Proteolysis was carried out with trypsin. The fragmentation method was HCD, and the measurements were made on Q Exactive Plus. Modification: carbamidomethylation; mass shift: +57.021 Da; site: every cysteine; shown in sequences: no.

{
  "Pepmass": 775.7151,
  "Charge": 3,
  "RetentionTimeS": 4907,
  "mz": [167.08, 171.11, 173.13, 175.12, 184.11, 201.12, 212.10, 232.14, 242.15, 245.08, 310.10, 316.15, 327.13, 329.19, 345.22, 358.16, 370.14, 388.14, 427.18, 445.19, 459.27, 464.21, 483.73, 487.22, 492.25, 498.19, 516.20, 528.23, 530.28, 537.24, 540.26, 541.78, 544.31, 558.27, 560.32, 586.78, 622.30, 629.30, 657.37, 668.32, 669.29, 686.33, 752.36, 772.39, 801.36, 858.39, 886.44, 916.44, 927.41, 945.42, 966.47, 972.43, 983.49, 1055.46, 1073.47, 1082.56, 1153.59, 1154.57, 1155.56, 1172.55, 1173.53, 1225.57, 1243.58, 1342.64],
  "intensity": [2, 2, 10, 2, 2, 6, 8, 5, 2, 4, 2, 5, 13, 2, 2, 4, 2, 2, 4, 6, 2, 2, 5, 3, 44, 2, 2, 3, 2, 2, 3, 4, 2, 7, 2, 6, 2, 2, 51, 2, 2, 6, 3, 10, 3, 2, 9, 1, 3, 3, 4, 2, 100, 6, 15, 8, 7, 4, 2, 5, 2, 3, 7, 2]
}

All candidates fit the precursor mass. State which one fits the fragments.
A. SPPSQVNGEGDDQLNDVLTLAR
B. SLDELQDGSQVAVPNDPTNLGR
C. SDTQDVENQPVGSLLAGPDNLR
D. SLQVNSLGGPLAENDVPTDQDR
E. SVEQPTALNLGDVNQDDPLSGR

B, that is, SLDELQDGSQVAVPNDPTNLGR.

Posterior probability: 99%
Peak labels: 983.49: y9; 657.37: y6; 492.25: y9++; 1073.47: b10; 327.13: int(PND); 772.39: y7; 173.13: a2; 886.44: y8; 212.10: int(PN); 1082.56: y10; 558.27: b5; 1153.59: y11; 1243.58: b12; 445.19: b4; 1055.46: b10-H2O; 201.12: b2; 686.33: b6; 1172.55: b11; 232.14: y2; 316.15: b3; 483.73: y9-NH3++; 427.18: b4-H2O; 245.08: int(DE); 541.78: y10++; 966.47: y9-NH3; 358.16: int(LDE); 1225.57: b12-H2O; 540.26: b5-H2O; 801.36: b7; 927.41: b9-H2O; 945.42: b9; 560.32: y5; 1342.64: b13; 345.22: y3; 858.39: b8; 530.28: a5; 329.19: y6++; 388.14: int(QDGS); 668.32: b6-H2O; 459.27: y4; 175.12: y1; 242.15: int(LQ); 184.11: int(PN-CO); 171.11: int(VA)